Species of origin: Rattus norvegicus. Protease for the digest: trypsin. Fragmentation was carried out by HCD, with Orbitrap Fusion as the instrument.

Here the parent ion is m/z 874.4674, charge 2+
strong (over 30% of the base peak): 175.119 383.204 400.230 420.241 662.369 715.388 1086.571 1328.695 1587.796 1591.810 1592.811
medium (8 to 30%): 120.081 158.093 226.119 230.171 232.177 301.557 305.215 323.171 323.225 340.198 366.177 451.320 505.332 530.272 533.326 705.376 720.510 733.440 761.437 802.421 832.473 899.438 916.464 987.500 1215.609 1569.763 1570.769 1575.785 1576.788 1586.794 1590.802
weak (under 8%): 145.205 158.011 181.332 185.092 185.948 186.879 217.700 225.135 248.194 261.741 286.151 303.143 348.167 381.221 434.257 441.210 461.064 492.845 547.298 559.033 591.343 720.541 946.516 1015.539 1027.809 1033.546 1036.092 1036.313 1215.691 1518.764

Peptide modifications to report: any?
Yes. Present: a TMTpro tag on the N-terminus.

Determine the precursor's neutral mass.
Taking the proton mass 1.00728 off the m/z and then multiplying by 2 gives 1746.920 Da.

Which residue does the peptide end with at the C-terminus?
Residue: arginine (R).

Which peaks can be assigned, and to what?
120.08 is imm F, 158.09 is y1-NH3, 175.12 is y1, 185.09 is internal-SP, 226.12 is internal-PQ, 286.15 is y2-NH3, 305.22 is cleaved tag, 383.20 is y3-NH3, 400.23 is y3, 420.24 is b1, 505.33 is a2, 530.27 is y4-NH3, 533.33 is b2, 547.30 is y4, 662.37 is b3, 715.39 is y6, 733.44 is a4, 761.44 is b4, 802.42 is y7, 832.47 is b5, 899.44 is y8-NH3, 916.46 is y8, 946.52 is b6, 987.50 is y9, 1015.54 is b7-H2O, 1033.55 is b7, 1086.57 is y10, 1215.61 is y11, 1328.70 is y12

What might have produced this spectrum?
[TMTpro]-DIEVANSPAFPQR
Confidence: 0.99
Other possibilities: n/a

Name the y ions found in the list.
y1, y3, y4, y6, y7, y8, y9, y10, y11 and y12.

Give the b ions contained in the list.
b1, b2, b3, b4, b5, b6 and b7.

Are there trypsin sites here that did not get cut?
No missed sites.